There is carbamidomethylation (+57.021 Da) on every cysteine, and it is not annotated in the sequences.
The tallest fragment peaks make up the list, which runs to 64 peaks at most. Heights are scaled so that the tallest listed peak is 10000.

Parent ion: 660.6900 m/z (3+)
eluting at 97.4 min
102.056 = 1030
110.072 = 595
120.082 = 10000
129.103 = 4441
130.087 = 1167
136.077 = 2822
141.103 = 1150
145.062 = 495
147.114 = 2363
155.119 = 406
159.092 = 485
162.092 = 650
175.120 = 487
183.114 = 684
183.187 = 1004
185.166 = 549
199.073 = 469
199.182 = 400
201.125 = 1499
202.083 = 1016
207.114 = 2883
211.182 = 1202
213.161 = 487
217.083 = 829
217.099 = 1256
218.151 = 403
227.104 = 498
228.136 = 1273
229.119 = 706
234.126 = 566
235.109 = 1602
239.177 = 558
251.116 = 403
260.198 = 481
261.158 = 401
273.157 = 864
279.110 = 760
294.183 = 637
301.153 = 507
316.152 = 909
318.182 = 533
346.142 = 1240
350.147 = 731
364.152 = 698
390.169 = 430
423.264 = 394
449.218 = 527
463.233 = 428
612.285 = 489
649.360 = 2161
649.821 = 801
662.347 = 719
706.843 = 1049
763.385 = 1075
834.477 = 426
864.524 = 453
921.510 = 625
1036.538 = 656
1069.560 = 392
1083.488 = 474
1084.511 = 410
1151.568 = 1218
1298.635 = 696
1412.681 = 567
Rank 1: SGGVLFKPDQSFTAEVVAK
Certainty: strong
Alternative assignments: n/a
Molecular formula: C90H142N22O28
Calculated mass: 1979.0364 Da
Mass error: +5.9 ppm
Intensity explained: 36%
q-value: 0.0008
Neutral mass: 1979.048 Da
Order taken from the database: S1-G2, L5-V17
Fragment assignments: immonium F (120.082); y1-H2O (129.103); y1 (147.114); y2-NH3 (201.125); y1-NH3 (130.087); immonium E (102.056); b3 (202.083); a4 (273.157); b4 (301.153); b2 (145.062); y2 (218.151)

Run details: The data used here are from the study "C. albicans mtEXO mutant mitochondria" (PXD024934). Source organism: Candida albicans. Experimental condition: material: isolated mitochondria; extract: FASP trypsin digest. Enzyme: trypsin. Fragmentation was carried out by HCD, with LTQ Orbitrap Elite as the instrument.